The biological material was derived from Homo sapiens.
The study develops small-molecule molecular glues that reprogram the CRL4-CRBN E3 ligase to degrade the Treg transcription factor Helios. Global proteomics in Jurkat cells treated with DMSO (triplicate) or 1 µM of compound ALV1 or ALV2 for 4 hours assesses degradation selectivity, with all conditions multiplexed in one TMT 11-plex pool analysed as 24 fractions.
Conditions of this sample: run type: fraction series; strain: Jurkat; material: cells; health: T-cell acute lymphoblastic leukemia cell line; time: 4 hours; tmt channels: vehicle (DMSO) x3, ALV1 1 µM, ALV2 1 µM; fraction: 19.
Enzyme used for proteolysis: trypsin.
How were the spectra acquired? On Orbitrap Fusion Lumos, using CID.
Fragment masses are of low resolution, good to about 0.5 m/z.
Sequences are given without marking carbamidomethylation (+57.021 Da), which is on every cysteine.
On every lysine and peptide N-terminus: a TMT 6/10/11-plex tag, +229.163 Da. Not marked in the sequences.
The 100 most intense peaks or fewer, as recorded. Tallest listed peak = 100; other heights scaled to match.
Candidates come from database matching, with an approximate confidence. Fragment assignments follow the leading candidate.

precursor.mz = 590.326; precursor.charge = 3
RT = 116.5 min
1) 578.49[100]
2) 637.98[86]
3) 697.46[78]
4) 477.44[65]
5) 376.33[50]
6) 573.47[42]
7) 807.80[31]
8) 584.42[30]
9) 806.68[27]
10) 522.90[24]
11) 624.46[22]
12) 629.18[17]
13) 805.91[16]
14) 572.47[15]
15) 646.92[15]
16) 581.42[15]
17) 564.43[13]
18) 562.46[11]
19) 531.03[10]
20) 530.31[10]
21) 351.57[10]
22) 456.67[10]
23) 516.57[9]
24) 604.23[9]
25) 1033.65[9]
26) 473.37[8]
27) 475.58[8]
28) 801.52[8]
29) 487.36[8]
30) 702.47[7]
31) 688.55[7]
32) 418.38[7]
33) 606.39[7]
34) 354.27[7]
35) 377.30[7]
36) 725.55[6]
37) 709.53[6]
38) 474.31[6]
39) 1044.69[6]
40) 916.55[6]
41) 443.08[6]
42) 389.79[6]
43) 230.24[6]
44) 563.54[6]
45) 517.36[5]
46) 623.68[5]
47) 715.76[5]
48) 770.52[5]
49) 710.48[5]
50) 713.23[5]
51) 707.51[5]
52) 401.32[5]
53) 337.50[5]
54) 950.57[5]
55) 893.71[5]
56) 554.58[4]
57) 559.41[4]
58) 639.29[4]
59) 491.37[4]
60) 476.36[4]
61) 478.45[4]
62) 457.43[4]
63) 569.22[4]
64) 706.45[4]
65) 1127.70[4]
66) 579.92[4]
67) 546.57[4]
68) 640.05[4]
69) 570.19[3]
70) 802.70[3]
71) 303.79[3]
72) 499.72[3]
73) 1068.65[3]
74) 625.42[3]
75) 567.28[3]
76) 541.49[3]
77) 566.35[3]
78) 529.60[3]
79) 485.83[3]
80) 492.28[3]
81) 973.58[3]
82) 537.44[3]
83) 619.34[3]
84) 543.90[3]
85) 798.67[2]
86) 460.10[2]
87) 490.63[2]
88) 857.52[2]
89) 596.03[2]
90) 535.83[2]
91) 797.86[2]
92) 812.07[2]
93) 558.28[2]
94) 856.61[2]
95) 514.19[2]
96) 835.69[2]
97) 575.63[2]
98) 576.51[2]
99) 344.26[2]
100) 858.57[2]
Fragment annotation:
376.33 y1 +K
477.44 y2 +T
624.46 y3 +F
725.55 y4 +T
516.57 b3 +TGQ
702.47 b4 +W
801.52 b5 +V
916.55 b6 +D
973.58 b7 +G
1044.69 b8 +A
522.90 b8(2+)
573.47 b9(2+) +T
646.92 b10(2+) +F
697.46 b11(2+) +T
564.43 b9-H2O(2+)
637.98 b10-H2O(2+)
584.42 precursor-H2O(3+)
377.30 y1 M+1
478.45 y2 M+1
625.42 y3 M+1
802.70 b5 M+1
Putative IDs: {"TGQWVDGATFTK": "99%"}
PTMs: only the fixed ones; Matched intensity: 47%; Backbone bonds with an ion: 9 of 11; Protein's organism: Homo sapiens